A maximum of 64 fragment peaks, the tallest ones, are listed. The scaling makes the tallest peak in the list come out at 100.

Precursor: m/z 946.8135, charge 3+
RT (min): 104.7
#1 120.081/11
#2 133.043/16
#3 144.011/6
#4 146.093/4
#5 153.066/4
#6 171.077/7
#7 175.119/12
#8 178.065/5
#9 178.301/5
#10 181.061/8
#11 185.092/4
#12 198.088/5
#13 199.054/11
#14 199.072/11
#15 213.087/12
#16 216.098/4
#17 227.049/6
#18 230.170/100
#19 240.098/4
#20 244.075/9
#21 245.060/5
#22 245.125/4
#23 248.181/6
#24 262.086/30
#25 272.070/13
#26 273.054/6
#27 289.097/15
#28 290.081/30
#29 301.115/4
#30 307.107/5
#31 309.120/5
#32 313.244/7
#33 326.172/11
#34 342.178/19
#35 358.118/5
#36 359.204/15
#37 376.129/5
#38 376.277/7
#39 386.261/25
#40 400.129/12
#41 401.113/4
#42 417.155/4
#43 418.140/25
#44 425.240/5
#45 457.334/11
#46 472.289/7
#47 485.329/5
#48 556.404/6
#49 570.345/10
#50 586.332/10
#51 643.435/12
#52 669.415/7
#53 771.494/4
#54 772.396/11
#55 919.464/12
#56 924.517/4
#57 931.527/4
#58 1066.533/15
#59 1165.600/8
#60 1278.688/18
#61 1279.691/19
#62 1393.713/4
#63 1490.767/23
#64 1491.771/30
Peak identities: immonium F (120.08), a1 (133.04), y1 (175.12), internal-PS (185.09), internal-QS-H2O (198.09), internal-PD (213.09), internal-QS (216.10), whole tag (230.17), y2-NH3 (245.13), a2 (262.09), b2-H2O (272.07), internal-QC(cam) (289.10), b2 (290.08), internal-GEN (301.12), internal-PDI (326.17), y3-NH3 (342.18), internal-C(cam)QS-H2O (358.12), y3 (359.20), internal-C(cam)QS (376.13), b3-H2O (400.13), b3-NH3 (401.11), internal-QC(cam)Q (417.16), b3 (418.14), internal-PDIV (425.24), internal-VK(tmt) (457.33), y4 (472.29), internal-VVK(tmt) (556.40), internal-K(tmt)PD (570.35), y5 (586.33), internal-SVVK(tmt) (643.44), internal-VK(tmt)PD (669.42), y7 (772.40), y8 (919.46), y14++ (924.52), y9 (1066.53), y10 (1165.60), y11 (1278.69), y11 isotope (1279.69), y12 (1393.71), y13 (1490.77), y13 isotope (1491.77)
Assignment: C(cam)EQC(cam)QSVVK(tmt)PDIVFFGENLPSR (99%)
Mods: carbamidomethylation on C1, carbamidomethylation on C4 and a TMT 6/10/11-plex tag on K9
Monoisotopic mass: 2837.4043 Da
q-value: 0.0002
Protein match: NAD-dependent protein deacetylase sirtuin-2 (Sirt2, Q8VDQ8)
Protein's organism: Mus musculus

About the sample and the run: Biological source: Mus musculus. Conditions of this sample: material: spinal cord, Triton X-100 insoluble fraction; extract: 0.5% Triton X-100 insoluble fraction. For digestion, trypsin was used. Note that the instrument was Orbitrap Fusion Lumos.